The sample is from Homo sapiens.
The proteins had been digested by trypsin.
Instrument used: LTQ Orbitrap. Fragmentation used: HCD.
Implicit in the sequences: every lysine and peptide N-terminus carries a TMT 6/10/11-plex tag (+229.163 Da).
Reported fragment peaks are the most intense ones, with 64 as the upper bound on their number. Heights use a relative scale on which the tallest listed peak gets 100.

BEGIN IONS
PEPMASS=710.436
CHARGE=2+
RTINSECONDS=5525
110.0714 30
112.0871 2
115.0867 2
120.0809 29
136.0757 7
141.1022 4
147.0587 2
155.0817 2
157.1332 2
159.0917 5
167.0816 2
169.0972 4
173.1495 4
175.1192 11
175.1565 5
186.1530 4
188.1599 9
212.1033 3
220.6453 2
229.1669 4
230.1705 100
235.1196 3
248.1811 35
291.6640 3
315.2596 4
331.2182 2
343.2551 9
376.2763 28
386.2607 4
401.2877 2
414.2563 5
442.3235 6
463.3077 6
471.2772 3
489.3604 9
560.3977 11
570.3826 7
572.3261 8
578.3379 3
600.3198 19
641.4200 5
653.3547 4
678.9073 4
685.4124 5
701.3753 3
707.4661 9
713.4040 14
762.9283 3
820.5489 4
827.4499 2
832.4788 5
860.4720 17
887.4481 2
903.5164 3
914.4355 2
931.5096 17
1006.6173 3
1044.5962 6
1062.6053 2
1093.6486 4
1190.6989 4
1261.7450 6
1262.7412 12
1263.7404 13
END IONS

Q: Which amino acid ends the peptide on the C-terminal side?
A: K, lysine.

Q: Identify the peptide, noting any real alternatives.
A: PSGELFAIK
Estimated confidence: near certain, 99%

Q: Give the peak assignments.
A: 120.0809 = Imm-F; 230.1705 = tag ion; 376.2763 = y1; 386.2607 = a2; 414.2563 = b2; 471.2772 = b3; 489.3604 = y2; 560.3977 = y3; 572.3261 = a4; 600.3198 = b4; 685.4124 = a5; 707.4661 = y4; 713.4040 = b5; 820.5489 = y5; 832.4788 = a6; 860.4720 = b6; 903.5164 = a7; 931.5096 = b7; 1006.6173 = y7; 1044.5962 = b8; 1093.6486 = y8

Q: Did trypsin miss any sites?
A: None present.

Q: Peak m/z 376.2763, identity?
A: m/z 376.2763 is due to y1, that is, the last residue (K), charge 1+.

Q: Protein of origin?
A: Serine/threonine-protein kinase N1 (PKN1, Q16512), residues 636 to 644.

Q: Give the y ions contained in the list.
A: y1, y2, y3, y4, y5, y7 and y8.